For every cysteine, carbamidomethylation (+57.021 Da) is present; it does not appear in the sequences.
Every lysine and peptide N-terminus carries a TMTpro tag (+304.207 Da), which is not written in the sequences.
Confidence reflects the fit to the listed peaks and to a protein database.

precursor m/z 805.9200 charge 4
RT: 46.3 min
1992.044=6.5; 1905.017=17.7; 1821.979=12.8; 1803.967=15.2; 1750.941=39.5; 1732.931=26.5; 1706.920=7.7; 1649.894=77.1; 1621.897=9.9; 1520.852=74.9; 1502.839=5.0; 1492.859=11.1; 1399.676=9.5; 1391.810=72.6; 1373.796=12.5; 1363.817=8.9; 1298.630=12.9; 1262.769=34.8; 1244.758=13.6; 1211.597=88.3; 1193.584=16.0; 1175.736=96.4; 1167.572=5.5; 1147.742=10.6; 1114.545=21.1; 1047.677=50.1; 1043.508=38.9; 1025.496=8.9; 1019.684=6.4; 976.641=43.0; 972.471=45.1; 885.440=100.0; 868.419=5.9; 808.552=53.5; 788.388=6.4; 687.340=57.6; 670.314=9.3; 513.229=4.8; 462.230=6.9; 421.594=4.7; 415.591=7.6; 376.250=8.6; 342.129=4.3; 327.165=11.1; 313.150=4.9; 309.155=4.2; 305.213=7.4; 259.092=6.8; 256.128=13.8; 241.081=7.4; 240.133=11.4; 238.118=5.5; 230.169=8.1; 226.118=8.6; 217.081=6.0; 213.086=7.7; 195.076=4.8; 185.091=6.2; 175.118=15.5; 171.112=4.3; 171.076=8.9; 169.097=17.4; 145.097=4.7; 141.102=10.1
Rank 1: AKPAAQSEEETATSPAASPTPQSAER, probability 99%
Molecular formula: C123[13C]14H224N34[15N]4O50; Cleavages seen: 21 of 25; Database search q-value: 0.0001; Protein: Eukaryotic translation initiation factor 3 subunit B (Eif3b, Q8JZQ9); Location: 62-87; Order not fixed by the main ion series: P3-A4, P21-Q22, S23-E25
Peak assignments: 141.102 = internal PA-28; 169.097 = internal PA; 175.118 = y_1; 185.091 = internal SP; 217.081 = internal SE; 226.118 = internal PQ; 238.118 = internal SPA-18; 240.133 = internal PAA; 241.081 = internal EE-18; 256.128 = internal SPA; 259.092 = internal EE; 305.213 = tag ion; 309.155 = internal TPQ-18; 313.150 = internal PQS; 327.165 = internal TPQ; 376.250 = b_1; 462.230 = y_4; 513.229 = internal PQSAE; 670.314 = y_6-17; 687.340 = y_6; 788.388 = y_7; 808.552 = b_2; 868.419 = y_8-17; 885.440 = y_8; 972.471 = y_9; 976.641 = b_4; 1019.684 = a_5; 1025.496 = y_10-18; 1043.508 = y_10; 1047.677 = b_5; 1114.545 = y_11; 1147.742 = a_6; 1175.736 = b_6; 1193.584 = y_12-18; 1211.597 = y_12; 1244.758 = b_7-18; 1262.769 = b_7; 1298.630 = y_13; 1363.817 = a_8; 1373.796 = b_8-18; 1391.810 = b_8; 1399.676 = y_14; 1492.859 = a_9; 1502.839 = b_9-18; 1520.852 = b_9; 1621.897 = a_10; 1649.894 = b_10; 1732.931 = b_11-18; 1750.941 = b_11; 1803.967 = b_12-18; 1821.979 = b_12; 1905.017 = b_13-18; 1992.044 = b_14-18

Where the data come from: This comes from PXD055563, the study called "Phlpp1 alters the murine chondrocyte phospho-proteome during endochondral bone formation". Species sampled: Mus musculus. Sample details: material: chondrocytes; extract: total protein (unenriched); fraction: 12. Protein digestion was performed with trypsin. What were the spectra measured on? Orbitrap Fusion Lumos.